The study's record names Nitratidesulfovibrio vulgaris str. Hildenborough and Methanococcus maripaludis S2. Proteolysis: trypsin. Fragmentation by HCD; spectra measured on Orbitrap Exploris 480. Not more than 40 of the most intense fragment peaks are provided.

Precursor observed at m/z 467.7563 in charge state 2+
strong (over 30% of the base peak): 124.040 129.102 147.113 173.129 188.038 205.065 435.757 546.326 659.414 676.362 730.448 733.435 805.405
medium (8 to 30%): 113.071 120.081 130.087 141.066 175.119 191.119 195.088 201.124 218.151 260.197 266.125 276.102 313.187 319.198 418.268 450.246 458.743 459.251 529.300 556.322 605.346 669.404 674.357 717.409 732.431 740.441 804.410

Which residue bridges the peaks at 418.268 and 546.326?
Gap 128.058: glutamine (Q), residue mass 128.059.

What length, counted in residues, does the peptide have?
9 residues in total.

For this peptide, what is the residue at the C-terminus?
K, lysine.

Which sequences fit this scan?
* GM[Oxidation]AIQVTAK	99%

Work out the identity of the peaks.
147.11 -> y1, 218.15 -> y2, 319.20 -> y3, 418.27 -> y4, 546.33 -> y5, 659.41 -> y6, 730.45 -> y7, 205.07 -> b2, 276.10 -> b3, 129.10 -> y1-H2O, 130.09 -> y1-NH3, 201.12 -> y2-NH3, 529.30 -> y5-NH3, 141.07 -> b2-CH4SO, 435.76 -> parent-CH4SO^2+, 313.19 -> internal-AIQ